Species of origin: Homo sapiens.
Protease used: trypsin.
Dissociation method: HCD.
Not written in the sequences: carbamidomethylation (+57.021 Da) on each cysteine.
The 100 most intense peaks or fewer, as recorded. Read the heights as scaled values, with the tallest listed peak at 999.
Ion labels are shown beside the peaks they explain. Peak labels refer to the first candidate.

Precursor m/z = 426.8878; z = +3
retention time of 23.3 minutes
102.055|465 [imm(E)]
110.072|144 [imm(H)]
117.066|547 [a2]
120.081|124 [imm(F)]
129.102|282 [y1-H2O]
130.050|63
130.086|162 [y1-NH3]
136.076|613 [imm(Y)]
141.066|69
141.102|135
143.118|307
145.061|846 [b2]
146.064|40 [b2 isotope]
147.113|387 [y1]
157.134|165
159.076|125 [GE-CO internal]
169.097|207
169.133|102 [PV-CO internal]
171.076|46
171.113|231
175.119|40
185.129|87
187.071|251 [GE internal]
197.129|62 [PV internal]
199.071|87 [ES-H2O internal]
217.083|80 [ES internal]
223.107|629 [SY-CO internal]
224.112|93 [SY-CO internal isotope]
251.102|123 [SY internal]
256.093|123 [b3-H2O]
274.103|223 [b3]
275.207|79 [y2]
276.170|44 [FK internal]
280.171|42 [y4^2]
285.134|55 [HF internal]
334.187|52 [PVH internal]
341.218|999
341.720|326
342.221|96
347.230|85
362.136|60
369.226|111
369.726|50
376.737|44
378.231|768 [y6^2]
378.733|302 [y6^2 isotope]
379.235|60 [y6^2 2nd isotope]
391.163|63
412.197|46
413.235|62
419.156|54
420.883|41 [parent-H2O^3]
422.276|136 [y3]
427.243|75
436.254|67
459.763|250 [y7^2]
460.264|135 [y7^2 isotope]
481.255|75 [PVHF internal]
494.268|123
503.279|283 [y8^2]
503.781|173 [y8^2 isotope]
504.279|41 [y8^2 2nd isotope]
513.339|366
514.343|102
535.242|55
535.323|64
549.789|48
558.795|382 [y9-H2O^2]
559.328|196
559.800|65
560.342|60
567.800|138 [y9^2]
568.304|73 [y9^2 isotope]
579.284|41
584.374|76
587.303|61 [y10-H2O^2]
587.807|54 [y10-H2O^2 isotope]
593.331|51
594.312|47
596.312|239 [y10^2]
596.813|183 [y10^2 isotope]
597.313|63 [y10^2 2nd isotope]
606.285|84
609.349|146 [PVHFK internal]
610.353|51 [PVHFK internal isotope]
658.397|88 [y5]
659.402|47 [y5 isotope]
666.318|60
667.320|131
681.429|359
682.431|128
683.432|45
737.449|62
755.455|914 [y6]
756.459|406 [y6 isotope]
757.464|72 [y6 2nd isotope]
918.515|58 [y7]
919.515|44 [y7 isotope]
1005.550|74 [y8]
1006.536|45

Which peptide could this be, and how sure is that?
{"SGESYPVHFKK": "secure"}

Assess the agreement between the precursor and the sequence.
Error in ppm: +0.9 (calculated m/z 426.8874).

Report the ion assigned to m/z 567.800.
m/z: 567.800 | Ion: y9^2 | Description: the last 9 residues (ESYPVHFKK), charge 2+

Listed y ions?
y1, y2, y3, y4, y5, y6, y7, y8, y9 and y10.

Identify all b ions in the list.
b2 and b3.